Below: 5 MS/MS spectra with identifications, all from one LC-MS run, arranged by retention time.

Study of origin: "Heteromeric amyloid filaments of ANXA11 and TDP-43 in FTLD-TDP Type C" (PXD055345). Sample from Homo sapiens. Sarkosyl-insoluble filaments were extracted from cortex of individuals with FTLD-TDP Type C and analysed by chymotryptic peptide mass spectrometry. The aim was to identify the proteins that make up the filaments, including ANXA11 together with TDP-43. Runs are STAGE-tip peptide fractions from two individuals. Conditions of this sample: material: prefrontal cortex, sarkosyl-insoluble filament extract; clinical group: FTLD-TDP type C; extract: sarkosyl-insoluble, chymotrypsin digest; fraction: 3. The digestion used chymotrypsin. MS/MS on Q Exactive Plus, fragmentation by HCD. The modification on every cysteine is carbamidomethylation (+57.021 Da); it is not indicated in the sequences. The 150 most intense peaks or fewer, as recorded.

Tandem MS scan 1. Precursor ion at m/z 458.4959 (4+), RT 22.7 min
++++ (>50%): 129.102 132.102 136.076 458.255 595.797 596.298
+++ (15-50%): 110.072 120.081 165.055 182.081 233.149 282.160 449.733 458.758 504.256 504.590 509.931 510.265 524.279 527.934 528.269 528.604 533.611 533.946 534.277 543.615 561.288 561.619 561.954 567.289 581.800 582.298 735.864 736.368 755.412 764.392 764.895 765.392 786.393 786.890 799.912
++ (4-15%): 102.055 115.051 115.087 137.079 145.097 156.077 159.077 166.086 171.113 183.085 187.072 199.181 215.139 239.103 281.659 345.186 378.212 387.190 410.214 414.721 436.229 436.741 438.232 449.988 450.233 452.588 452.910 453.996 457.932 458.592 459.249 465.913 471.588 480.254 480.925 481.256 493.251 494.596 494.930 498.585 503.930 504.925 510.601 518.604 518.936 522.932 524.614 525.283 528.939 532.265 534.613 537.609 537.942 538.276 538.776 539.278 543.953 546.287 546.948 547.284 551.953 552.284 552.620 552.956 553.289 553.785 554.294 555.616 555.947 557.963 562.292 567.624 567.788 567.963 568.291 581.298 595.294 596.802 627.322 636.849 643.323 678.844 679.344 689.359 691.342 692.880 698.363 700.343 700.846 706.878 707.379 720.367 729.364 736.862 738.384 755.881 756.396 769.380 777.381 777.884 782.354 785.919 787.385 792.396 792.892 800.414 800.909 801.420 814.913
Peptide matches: {"KNQIRDARKACADATL": "probable"}
Mass error: +0.8 ppm | Intensity explained: 33% | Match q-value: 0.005 | Source protein: Guanine nucleotide-binding protein G(I)/G(S)/G(T) subunit beta-1 (GNB1, P62873) | Order taken from the database: K1-R5, A7-A12
Labelled peaks:
132.102,y1
596.298,y11(2+)
509.931,b13(3+)
533.611,b14(3+)
764.392,b13(2+)
567.289,b15(3+)
786.393,y14-17(2+)
510.265,b13(3+) M+1
799.912,b14(2+)
533.946,b14(3+) M+1
755.412,b6
764.895,b13(2+) M+1
786.890,y14-17(2+) M+1
765.392,b13(2+) M+2
534.277,b14(3+) M+2
233.149,y2
800.414,b14(2+) M+1
567.624,b15(3+) M+1
596.802,y11(2+) M+1
785.919,y14-18(2+)
453.996,prec-18(4+)
567.963,b15(3+) M+2
800.909,b14(2+) M+2
755.881,b13-17(2+)
787.385,y14-17(2+) M+2
738.384,b6-17
510.601,b13(3+) M+2
534.613,b14(3+) M+3
215.139,y2-18
707.379,b12(2+) M+1
471.588,b12(3+)
378.212,b6(2+)
706.878,b12(2+)
698.363,b12-17(2+)

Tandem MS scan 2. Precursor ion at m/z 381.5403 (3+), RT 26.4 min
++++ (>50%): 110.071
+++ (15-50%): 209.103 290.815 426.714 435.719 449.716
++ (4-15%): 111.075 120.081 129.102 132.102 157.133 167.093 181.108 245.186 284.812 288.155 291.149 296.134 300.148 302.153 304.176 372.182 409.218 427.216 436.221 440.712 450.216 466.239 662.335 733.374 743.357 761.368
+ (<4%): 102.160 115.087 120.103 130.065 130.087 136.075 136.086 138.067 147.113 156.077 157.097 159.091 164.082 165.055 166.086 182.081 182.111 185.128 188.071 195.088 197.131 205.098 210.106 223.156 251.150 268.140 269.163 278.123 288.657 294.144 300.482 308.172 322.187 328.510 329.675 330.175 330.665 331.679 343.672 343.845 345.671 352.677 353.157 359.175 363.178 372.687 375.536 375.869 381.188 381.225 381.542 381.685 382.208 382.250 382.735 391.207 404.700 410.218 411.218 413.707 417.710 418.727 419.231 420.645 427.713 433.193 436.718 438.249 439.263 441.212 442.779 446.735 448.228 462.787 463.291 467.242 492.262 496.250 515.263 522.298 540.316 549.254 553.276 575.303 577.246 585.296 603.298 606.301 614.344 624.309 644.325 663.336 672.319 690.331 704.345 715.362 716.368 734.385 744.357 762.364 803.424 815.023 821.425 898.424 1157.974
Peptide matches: {"HALSGHTGHIL": "secure"}
Mass error: -0.1 ppm | Intensity explained: 56% | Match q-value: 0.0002 | Source protein: WD repeat-containing protein 47 (WDR47, O94967) | Order taken from the database: H1-A2
Labelled peaks:
110.071,imm. H
209.103,b2
449.716,b9(2+)
761.368,b8
296.134,GHT internal
181.108,a2
132.102,y1
167.093,GH-28 internal
450.216,b9(2+) M+1
440.712,b9-18(2+)
466.239,b5
372.182,b8-18(2+)
743.357,b8-18
733.374,a8
157.133,AL-28 internal
409.218,b4
245.186,y2
302.153,b6(2+)
304.176,b3-18
111.075,imm. H M+1
603.298,b6
448.228,b5-18
381.542,prec(3+)
381.225,a4
195.088,GH internal
322.187,b3
704.345,b7
575.303,a6
441.212,b9-18(2+) M+1
438.249,a5
223.156,HI-28 internal
821.425,y8
343.672,b7-18(2+)
540.316,y5
278.123,GHT-18 internal
185.128,AL internal
308.172,GHI internal
353.157,GHTG internal
375.536,prec-18(3+)
411.218,y8(2+)
467.242,b5 M+1
744.357,b8-18 M+1
375.869,prec-18(3+) M+1
410.218,b4 M+1
391.207,b4-18
251.150,HI internal
433.193,HTGH internal
352.677,b7(2+)
522.298,y5-18
803.424,y8-18
898.424,b9
439.263,y4
210.106,b2 M+1
585.296,b6-18
182.111,a2 M+1

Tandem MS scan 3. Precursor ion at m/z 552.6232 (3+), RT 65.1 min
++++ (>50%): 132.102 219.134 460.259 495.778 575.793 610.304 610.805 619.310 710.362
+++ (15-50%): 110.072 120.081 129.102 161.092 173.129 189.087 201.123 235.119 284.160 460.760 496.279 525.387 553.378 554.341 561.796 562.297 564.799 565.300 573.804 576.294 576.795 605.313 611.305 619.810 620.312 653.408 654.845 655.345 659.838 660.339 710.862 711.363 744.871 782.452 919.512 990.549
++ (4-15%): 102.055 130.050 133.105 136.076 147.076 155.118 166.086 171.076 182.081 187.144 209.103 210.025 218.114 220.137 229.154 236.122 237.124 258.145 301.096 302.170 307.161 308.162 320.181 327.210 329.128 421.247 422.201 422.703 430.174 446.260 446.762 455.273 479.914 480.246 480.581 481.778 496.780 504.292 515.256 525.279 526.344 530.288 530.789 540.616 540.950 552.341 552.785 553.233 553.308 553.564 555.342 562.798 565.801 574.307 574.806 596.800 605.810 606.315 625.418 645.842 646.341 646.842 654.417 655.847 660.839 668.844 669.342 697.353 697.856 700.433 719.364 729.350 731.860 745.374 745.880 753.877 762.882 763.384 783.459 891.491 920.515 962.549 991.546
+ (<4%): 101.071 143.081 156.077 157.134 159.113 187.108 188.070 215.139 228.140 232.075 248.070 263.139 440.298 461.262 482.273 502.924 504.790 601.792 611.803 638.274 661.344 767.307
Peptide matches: {"RGLQVVEHACSVTSL": "secure"}
Mass error: +1.0 ppm | Intensity explained: 63% | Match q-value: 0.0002 | Source protein: Methylmalonate-semialdehyde/malonate-semialdehyde dehydrogenase [acylating], mitochondrial (ALDH6A1, Q02252) | Order taken from the database: R1-L3
Labelled peaks:
610.304,b11-18(2+)
219.134,y2
132.102,y1
575.793,b10(2+)
619.310,b11(2+)
710.362,b13-18(2+)
460.259,b8(2+)
610.805,b11-18(2+) M+1
495.778,b9(2+)
659.838,b12-18(2+)
619.810,b11(2+) M+1
576.294,b10(2+) M+1
710.862,b13-18(2+) M+1
782.452,b7
660.339,b12-18(2+) M+1
110.072,imm. H
496.279,b9(2+) M+1
611.305,b11-18(2+) M+2
460.760,b8(2+) M+1
189.087,TS internal
711.363,b13-18(2+) M+2
201.123,y2-18
919.512,b8
653.408,b6
620.312,b11(2+) M+2
576.795,b10(2+) M+2
554.341,b5
990.549,b9
161.092,TS-28 internal
171.076,TS-18 internal
783.459,b7 M+1
660.839,b12-18(2+) M+2
668.844,b12(2+)
669.342,b12(2+) M+1
455.273,b4
220.137,y2 M+1
753.877,b14-18(2+)
320.181,y3
991.546,b9 M+1
920.515,b8 M+1
496.780,b9(2+) M+2
762.882,b14(2+)
625.418,a6
654.417,b6 M+1
719.364,b13(2+)
763.384,b14(2+) M+1
133.105,y1 M+1
327.210,b3
526.344,a5
102.055,imm. E
962.549,a9
209.103,HA internal
302.170,y3-18
555.342,b5 M+1
232.075,AC internal
248.070,CS internal
611.803,b11-18(2+) M+3
159.113,SV-28 internal
187.108,SV internal
461.262,b8(2+) M+2
101.071,imm. Q
661.344,b12-18(2+) M+3
228.140,b4(2+)

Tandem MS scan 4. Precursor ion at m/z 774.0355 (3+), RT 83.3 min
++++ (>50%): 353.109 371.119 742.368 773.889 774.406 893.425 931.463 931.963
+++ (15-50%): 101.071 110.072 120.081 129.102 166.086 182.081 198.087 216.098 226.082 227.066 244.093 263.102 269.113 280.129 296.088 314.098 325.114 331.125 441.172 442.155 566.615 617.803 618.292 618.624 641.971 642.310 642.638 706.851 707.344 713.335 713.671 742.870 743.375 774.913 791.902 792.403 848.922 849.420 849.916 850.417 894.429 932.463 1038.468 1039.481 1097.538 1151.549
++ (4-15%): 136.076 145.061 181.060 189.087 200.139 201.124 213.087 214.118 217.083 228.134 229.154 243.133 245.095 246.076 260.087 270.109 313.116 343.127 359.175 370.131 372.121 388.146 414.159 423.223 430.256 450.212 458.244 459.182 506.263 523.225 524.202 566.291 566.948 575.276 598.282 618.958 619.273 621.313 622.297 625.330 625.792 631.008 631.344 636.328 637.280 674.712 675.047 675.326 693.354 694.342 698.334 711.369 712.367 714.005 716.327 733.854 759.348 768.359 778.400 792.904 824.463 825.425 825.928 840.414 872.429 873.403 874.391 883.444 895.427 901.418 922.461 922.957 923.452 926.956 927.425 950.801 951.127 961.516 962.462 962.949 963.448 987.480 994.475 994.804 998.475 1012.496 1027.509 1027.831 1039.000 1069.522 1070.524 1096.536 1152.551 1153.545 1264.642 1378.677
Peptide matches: {"QDSGAPDGTLNIIHGQHEAVNF": "secure"}
Mass error: -1.4 ppm | Intensity explained: 37% | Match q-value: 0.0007 | Source protein: Methylmalonate-semialdehyde/malonate-semialdehyde dehydrogenase [acylating], mitochondrial (ALDH6A1, Q02252) | Order taken from the database: P6-D7, G8-L10, G15-Q16, H17-V20
Labelled peaks:
371.119,b4-17
931.963,y17(2+) M+1
931.463,y17(2+)
120.081,imm. F
110.072,imm. H
280.129,y2
1038.468,y9
244.093,b2
101.071,a1
932.463,y17(2+) M+2
216.098,a2
226.082,b2-18
166.086,y1
441.172,b5-18
1151.549,y10
227.066,b2-17
263.102,y2-17
442.155,b5-17
331.125,b3
314.098,b3-17
459.182,b5
922.957,y17-17(2+)
923.452,y17-17(2+) M+1
1152.551,y10 M+1
901.418,y8
825.425,y15(2+)
598.282,PDGTLN internal
372.121,b4-17 M+1
213.087,PD internal
962.462,b19-18(2+)
228.134,LN internal
313.116,b3-18
963.448,b19-17(2+) M+1
270.109,PDG internal
1096.536,y21(2+)
214.118,VN internal
962.949,b19-17(2+)
768.359,prec-17(3+)
698.334,y6-18
1039.000,y20(2+)
370.131,b4-18
1264.642,y11
716.327,y6
927.425,b18-17(2+)
1378.677,y12
922.461,y17-18(2+)
145.061,SG internal
825.928,y15(2+) M+1
388.146,b4
245.095,b2 M+1
200.139,LN-28 internal
1153.545,y10 M+2
260.087,DSG internal

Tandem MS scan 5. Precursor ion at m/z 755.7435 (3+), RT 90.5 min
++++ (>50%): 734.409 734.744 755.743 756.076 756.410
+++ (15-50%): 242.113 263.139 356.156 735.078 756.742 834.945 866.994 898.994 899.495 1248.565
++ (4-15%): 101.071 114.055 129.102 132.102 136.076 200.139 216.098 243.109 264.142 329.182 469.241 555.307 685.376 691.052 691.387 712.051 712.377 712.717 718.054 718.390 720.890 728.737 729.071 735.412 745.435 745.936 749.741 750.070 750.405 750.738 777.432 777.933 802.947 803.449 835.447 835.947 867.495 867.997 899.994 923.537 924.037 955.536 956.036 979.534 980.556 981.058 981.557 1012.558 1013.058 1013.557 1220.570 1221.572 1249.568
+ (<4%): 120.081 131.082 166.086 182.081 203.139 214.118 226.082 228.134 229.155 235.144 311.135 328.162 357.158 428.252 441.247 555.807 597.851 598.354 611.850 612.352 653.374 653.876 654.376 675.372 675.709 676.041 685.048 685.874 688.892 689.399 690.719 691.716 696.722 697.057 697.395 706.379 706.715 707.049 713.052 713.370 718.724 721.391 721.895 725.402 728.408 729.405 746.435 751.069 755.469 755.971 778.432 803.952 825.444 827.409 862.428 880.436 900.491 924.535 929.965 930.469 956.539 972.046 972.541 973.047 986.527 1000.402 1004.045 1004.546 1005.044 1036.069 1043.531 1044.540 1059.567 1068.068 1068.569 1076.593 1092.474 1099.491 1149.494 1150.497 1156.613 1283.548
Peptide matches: {"[Acetyl]-AQNLKDLAGRLPAGPRGM[Oxidation]GTAL": "secure"}
Mass error: +1.2 ppm | Intensity explained: 76% | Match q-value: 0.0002 | Source protein: Prohibitin-2 (PHB2, Q99623) | Order taken from the database: G9-R10, P12-T20
Labelled peaks:
756.076,prec(3+) M+1
755.743,prec(3+)
756.410,prec(3+) M+2
734.744,prec-64(3+) M+1
734.409,prec-64(3+)
735.078,prec-64(3+) M+2
756.742,prec(3+) M+3
356.156,b3
898.994,y18(2+)
899.495,y18(2+) M+1
866.994,y18-64(2+)
242.113,b2
834.945,y17(2+)
712.377,y15-17(2+)
867.495,y18-64(2+) M+1
835.447,y17(2+) M+1
802.947,y17-64(2+)
777.432,y16(2+)
735.412,prec-64(3+) M+3
114.055,b1
899.994,y18(2+) M+2
803.449,y17-64(2+) M+1
750.405,prec-17(3+) M+1
750.070,prec-17(3+)
980.556,y20-64(2+)
101.071,imm. Q
745.435,y16-64(2+)
777.933,y16(2+) M+1
1013.058,y20(2+) M+1
1012.558,y20(2+)
981.058,y20-64(2+) M+1
867.997,y18-64(2+) M+2
955.536,y19(2+)
956.036,y19(2+) M+1
835.947,y17(2+) M+2
923.537,y19-64(2+)
745.936,y16-64(2+) M+1
469.241,b4
720.890,y15(2+)
685.376,y14(2+)
981.557,y20-64(2+) M+2
750.738,prec-17(3+) M+2
1013.557,y20(2+) M+2
555.307,b10(2+)
132.102,y1
924.037,y19-64(2+) M+1
749.741,prec-18(3+)
979.534,y11-64
956.539,y19(2+) M+2
1043.531,y11
721.391,y15(2+) M+1
778.432,y16(2+) M+2
688.892,y15-64(2+)
803.952,y17-64(2+) M+2
428.252,KDLA internal
357.158,b3 M+1
1004.546,y20-17(2+) M+1
203.139,y2
1004.045,y20-17(2+)
611.850,b11(2+)
924.535,y19-64(2+) M+2
900.491,y18(2+) M+3
1044.540,y11 M+1
675.372,y20(3+)
555.807,b10(2+) M+1
675.709,y20(3+) M+1
654.376,y14-64(2+) M+2
214.118,a2
685.874,y14(2+) M+1
751.069,prec-17(3+) M+3
328.162,a3
1068.068,y21-17(2+)
1068.569,y21-17(2+) M+1
746.435,y16-64(2+) M+2
653.374,y14-64(2+)
689.399,y15-64(2+) M+1
1076.593,y21(2+)
441.247,a4
1005.044,y20-17(2+) M+2
676.041,y20(3+) M+2
1156.613,y12
612.352,b11(2+) M+1
721.895,y15(2+) M+2
653.876,y14-64(2+) M+1
825.444,b7